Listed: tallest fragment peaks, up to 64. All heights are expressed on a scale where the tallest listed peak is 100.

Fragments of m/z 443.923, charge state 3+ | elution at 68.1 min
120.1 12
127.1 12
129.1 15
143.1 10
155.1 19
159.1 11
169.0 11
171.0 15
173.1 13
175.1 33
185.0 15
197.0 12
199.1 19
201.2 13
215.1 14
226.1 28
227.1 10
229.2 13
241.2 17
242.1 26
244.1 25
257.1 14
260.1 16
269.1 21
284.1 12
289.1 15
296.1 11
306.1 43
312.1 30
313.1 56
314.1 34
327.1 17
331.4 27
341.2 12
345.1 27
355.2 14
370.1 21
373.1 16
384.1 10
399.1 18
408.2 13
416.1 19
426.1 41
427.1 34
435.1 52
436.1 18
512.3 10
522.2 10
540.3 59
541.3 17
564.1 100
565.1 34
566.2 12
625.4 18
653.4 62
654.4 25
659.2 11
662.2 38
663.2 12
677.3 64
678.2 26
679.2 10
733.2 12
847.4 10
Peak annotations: 175.1: y1, 306.1: y2, 435.1: y3, 564.1: y4, 677.3: y5, 847.4: y7, 257.1: b3, 129.1: b3(2+), 370.1: b4, 242.1: b5(2+), 540.3: b6, 653.4: b7, 327.1: b7(2+), 289.1: y2-17, 229.2: a3, 436.1: y3+i, 541.3: b6+i, 565.1: y4+i, 654.4: b7+i, 678.2: y5+i
Top candidate: KAGLLGLLEEMR
Match confidence: high
Formula: C58H104N16O17S
Share of listed intensity explained: 45%
Bonds covered: 9 of 11
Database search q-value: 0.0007
Measured neutral mass: 1328.747 Da
Termini: one end was not made by the enzyme

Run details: In terms of species, the sample is from Homo sapiens. Experimental condition: material: skeletal muscle biopsy; clinical group: healthy (no neuromuscular disorder); extract: whole tissue protein lysate, tryptic digest. The peptides come from proteins digested with trypsin. Mass spectrometer: Orbitrap Fusion Lumos. Fragmentation method: HCD. Fragment tolerance: 0.5 m/z.